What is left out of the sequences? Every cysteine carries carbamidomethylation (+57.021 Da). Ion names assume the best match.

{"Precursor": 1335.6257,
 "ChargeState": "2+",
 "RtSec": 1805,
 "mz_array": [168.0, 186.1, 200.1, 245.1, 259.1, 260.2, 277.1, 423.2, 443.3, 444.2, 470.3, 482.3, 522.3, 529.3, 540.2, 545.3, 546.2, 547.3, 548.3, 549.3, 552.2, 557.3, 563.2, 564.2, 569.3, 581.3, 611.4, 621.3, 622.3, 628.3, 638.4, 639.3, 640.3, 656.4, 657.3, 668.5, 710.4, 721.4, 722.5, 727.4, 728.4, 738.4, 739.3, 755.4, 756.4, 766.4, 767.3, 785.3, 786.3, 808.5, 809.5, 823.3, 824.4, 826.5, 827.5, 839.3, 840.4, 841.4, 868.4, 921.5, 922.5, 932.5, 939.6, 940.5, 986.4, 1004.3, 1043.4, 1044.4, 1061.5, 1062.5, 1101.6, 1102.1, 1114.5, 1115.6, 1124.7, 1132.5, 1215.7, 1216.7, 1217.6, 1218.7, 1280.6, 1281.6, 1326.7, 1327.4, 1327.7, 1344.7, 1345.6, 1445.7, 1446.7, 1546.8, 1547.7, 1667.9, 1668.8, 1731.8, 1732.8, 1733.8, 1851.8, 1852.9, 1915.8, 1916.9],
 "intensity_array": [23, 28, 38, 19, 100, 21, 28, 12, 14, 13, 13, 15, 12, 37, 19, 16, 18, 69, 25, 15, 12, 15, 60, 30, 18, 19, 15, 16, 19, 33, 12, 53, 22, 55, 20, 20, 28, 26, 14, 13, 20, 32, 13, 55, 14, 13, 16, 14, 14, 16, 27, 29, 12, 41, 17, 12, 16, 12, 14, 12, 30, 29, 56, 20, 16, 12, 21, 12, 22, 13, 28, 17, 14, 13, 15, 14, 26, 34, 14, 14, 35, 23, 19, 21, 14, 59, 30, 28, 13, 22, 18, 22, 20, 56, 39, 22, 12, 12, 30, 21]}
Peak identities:
y3 423.2
y5 581.3
y6 728.4
y8 932.5
y9 1061.5
y10 1132.5
y12 1344.7
y13 1445.7
y14 1546.8
y16 1731.8
y18 1915.8
b5 443.3
b6 557.3
b7 656.4
b8 755.4
b9 826.5
b10 939.6
b12 1124.7
y6-18 710.4
b6-17 540.2
b7-18 638.4
b7-17 639.3
b8-17 738.4
b9-18 808.5
b9-17 809.5
b10-18 921.5
b10-17 922.5
a6 529.3
a7 628.3
a8 727.4
y10-18 or y21^2 1114.5
b7-17 13C 640.3
b7 13C 657.3
b8-17 13C 739.3
b8 13C 756.4
b9 13C 827.5
b10 13C 940.5
y9 13C 1062.5
y12 13C 1345.6
y13 13C 1446.7
y14 13C 1547.7
y16 13C 1732.8
y18 13C 1916.9
Proposed peptide: SPSGNNVVAIGQTTPDAEGM[+15.9949]FGTEFK
Assignment confidence: 99%
Next best: none
PTMs: oxidation on M20 | Chemical formula: C114H176N30O42S | Theoretical neutral mass: 2669.2279 Da | Precursor mass error: +3.3 ppm | Share of listed intensity explained: 48% | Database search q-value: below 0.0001 | Source protein: PEFG-CTERM sorting domain-containing protein (Nmar_0344, A9A456) | Position in protein: 68-93 | Organism: Nitrosopumilus maritimus | Measured neutral mass: 2669.237 Da | Order not shown by the fragments: S1-N5, G11-Q12, P15-D16, G19-M20, G22-T23, E24-K26

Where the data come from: The biological material was derived from Nitrosopumilus maritimus SCM1. Recorded for this sample: strain: SCM1; material: whole cells; medium: trace metal clean medium with 1 mM ammonia. Enzymatic digestion was performed using trypsin. The spectra were recorded on Orbitrap Fusion. MS2 resolution: low (0.5 m/z tolerance).